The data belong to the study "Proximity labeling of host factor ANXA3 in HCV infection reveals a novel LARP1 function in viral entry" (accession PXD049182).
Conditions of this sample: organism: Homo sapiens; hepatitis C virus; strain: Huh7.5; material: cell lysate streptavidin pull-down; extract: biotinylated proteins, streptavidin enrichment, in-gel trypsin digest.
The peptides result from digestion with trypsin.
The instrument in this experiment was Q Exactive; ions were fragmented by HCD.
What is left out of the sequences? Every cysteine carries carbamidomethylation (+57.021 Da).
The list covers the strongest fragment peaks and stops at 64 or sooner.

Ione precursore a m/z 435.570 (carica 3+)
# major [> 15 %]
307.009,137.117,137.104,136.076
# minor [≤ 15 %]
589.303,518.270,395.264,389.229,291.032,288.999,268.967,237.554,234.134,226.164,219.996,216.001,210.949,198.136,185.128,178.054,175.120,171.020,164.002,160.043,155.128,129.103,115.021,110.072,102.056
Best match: K[Label:13C(6)15N(2)]NK[Label:13C(6)15N(2)]EEAAEYAK[Label:13C(6)15N(2)], high, 95%
Modifications: a heavy SILAC label on K1, a heavy SILAC label on K3 and a heavy SILAC label on K11 | Elemental formula: C37[13C]18H89N9[15N]6O20 | Calculated mass: 1303.6834 Da | Intensity explained: 32% | Backbone bonds with an ion: 5 of 10 | Residues the ladder does not order: K1-A6
What each peak is:
102.056 → immonium E
136.076 → immonium Y
137.117 → y1-H2O
155.128 → y1
226.164 → y2
234.134 → b2-NH3
389.229 → y3
518.270 → y4
589.303 → y5